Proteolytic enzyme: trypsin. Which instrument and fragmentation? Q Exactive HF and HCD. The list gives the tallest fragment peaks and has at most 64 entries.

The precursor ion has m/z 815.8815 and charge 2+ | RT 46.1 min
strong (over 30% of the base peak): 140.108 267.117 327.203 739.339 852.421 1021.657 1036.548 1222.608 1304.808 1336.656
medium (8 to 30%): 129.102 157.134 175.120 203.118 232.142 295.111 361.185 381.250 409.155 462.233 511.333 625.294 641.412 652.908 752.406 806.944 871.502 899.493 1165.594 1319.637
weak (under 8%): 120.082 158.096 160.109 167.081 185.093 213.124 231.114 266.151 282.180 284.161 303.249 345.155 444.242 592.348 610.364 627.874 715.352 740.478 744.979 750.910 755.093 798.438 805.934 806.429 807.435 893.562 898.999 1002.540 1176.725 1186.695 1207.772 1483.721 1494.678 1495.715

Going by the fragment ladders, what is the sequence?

The 2+ precursor at m/z 815.8815 corresponds to a neutral mass of 1629.748 Da.

y series, read from the C-terminus, beginning at water plus a proton (19.018):
y1 175.120: +156.102 = R
y2 232.142: +57.022 = G
y3 361.185: +129.043 = E
y4 462.233: +101.048 = T
y5 625.294: +163.061 = Y
y6 739.339: +114.045 = N
y7 852.421: +113.082 = L/I
y ion 1036.548: +184.127 = a gap that may be A + L/I (this step gives no order)
y ion 1165.594: +129.046 = E
y ion 1222.608: +57.014 = G
y ion 1336.656: +114.048 = N
y ion 1483.721: +147.065 = F
MH+ exceeds the last y ion by 147.03, corresponding to M(+15.99)

b ladder, starting at 1.007 for a proton, read from the N-terminus:
b2 295.111: +294.104 = a gap that may be F + M(+15.99), or M + Y (this step gives no order)
b3 409.155: +114.044 = N

So far the sequence reads M(+15.99)FNGE<184.127>LNYTEGR, with masses in place of the unread parts. I and L are not distinguished.

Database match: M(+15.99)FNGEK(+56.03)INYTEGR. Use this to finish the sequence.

184.127: K(+56.03), 184.121 by calculation
Its calculated mass is 1629.746 Da, and the precursor gives 1629.748.

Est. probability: 90%
Annotation:
120.08	immonium F
158.10	y1-NH3
175.12	y1
231.11	b2-CH4SO
232.14	y2
267.12	a2
295.11	b2
345.16	b3-CH4SO
361.19	y3
409.16	b3
462.23	y4
625.29	y5
739.34	y6
852.42	y7
1036.55	y8
1165.59	y9
1222.61	y10
1319.64	y11-NH3
1336.66	y11
1483.72	y12